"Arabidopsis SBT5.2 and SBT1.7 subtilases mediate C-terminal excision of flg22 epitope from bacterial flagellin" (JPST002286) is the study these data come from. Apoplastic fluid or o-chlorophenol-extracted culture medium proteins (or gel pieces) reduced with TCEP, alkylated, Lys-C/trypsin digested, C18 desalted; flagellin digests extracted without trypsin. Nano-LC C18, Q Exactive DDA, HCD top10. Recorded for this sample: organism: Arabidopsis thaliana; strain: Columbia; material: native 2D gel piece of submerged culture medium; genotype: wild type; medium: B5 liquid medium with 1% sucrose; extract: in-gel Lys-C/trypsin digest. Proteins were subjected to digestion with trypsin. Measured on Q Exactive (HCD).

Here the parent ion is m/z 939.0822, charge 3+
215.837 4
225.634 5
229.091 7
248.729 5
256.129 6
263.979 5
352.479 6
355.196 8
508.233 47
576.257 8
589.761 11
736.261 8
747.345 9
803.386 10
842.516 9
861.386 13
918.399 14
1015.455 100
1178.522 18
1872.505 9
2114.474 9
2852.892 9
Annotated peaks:
  747.345 y11
  861.386 y13 +GG
  918.399 y14 +G
  1015.455 y15 +P
  508.233 y15++
  1178.522 y16 +Y
  589.761 y16++
  803.386 b8
  256.129 b3-H2O
  355.196 b4-H2O
Putative peptide: TATVTSQNPSYNNC[Carbamidomethyl]VYPGGGGGGGGGGGGSK (60%)